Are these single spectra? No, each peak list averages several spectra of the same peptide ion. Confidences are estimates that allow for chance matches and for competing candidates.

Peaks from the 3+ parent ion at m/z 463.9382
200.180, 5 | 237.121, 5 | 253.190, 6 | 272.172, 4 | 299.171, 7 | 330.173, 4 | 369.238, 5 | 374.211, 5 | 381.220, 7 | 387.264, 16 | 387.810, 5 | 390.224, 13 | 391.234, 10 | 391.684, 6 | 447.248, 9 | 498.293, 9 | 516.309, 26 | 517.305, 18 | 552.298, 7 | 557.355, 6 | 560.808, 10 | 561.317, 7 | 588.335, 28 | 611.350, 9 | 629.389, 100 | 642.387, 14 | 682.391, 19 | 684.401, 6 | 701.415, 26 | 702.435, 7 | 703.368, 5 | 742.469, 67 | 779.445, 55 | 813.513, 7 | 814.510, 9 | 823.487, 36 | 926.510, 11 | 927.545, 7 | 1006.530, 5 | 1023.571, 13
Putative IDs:
#1 LGVPPFPASHLVR [very strong, 99%]
Mods: none; Molecular formula: C66H104N18O15; Share of listed intensity explained: 29%; Bond coverage: 7 of 12
What each peak is: 374.211 is y10³⁺, 381.220 is y7-H2O²⁺, 387.264 is y3, 390.224 is y7²⁺, 552.298 is y10-NH3²⁺, 560.808 is y10²⁺, 561.317 is y10²⁺ iso1, 611.350 is b6, 682.391 is y6, 779.445 is b8, 926.510 is y8, 1006.530 is y9-NH3, 1023.571 is y9

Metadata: The sample under study is from Zea mays. Precursors were fragmented using CID.